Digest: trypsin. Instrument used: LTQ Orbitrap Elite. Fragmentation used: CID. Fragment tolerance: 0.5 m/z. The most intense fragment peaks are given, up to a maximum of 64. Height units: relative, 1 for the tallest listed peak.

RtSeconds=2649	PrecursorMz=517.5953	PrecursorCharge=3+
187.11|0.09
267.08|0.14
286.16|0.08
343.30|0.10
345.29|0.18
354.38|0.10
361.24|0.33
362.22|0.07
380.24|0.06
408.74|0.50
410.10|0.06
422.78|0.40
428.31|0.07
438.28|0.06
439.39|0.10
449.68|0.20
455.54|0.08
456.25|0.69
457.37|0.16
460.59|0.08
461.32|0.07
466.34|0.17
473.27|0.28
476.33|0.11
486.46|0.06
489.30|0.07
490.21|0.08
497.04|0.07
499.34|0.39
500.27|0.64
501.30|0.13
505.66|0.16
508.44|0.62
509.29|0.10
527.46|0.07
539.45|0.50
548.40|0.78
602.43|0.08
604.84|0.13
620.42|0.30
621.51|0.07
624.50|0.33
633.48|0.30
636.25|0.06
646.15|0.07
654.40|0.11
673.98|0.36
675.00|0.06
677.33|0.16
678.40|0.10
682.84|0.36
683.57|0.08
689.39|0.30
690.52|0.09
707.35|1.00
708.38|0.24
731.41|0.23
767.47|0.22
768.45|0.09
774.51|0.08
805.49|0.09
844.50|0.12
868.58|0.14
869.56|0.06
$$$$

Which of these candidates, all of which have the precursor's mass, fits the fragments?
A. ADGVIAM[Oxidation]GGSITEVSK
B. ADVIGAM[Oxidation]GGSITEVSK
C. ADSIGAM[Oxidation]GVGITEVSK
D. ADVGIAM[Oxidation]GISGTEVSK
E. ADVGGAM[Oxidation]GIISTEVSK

D, sequence ADVGIAM[Oxidation]GISGTEVSK. Matched b and y ion counts: 11 for A, 10 for B, 2 for C, 16 for D and 8 for E.

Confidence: 99%
What each peak is: y(7) 707.35; y(11)^2 548.40; b(5) 456.25; b(9)^2 422.78; y(14)^2 682.84; y(13)^2 633.48; y(6) 620.42; y(7) 13C 708.38; b(8) 731.41; b(10)^2 466.34; b(5) 13C 457.37; y(12)^2 604.84; b(9) 844.50; b(4) 343.30; y(7)^2 354.38; y(9)^2 439.39; b(2) 187.11; b(3) 286.16; y(6)-18 602.43; y(6) 13C 621.51; a(5) 428.31; b(6) 527.46; b(5)-18 438.28